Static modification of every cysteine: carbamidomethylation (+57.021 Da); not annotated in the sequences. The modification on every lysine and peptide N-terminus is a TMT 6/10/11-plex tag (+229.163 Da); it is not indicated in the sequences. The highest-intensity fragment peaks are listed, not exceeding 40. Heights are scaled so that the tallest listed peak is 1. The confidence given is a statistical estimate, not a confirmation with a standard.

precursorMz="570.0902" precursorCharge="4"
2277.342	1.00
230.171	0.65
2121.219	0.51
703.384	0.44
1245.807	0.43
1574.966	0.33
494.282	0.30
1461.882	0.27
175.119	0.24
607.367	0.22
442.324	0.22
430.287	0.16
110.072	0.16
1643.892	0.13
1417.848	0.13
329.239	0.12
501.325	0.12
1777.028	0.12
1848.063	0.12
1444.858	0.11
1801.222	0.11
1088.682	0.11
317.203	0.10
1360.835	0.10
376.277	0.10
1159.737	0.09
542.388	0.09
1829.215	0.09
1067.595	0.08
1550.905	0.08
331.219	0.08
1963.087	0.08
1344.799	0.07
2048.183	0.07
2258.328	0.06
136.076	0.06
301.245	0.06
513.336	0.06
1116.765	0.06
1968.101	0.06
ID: SLASDITDEQKKVR
ID confidence: 0.99
Modifications: only the fixed ones; Monoisotopic mass: 2276.3308 Da; Intensity explained: 58%; Bonds covered: 9 of 13; From protein: Ribosyldihydronicotinamide dehydrogenase [quinone] (NQO2, P16083); Protein positions: 80-93; Species: Homo sapiens
Explained peaks: 175.119 y1+, 1116.765 y5+, 1245.807 y6+, 1360.835 y7+, 1461.882 y8+, 1574.966 y9+, 1777.028 y11+, 1848.063 y12+, 317.203 b1+, 430.287 b2+, 501.325 b3+, 703.384 b5+, 1444.858 y8-NH3+, 2277.342 precursor+, 230.171 whole tag

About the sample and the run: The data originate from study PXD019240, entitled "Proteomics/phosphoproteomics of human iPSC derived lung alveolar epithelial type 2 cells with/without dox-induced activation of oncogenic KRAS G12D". The material is from Homo sapiens. Conditions of this sample: strain: iPSC line with NKX2-1 GFP and SFTPC tdTomato reporters; material: iPSC-derived alveolar epithelial type 2 cells; genotype: doxycycline-inducible KRAS G12D in AAVS1; extract: whole proteome; tmt mix: doxycycline vs vehicle. For digestion, trypsin was used. The spectra were recorded on Q Exactive HF-X. Where isotope peaks gave a fragment's charge, it was converted to its singly charged m/z.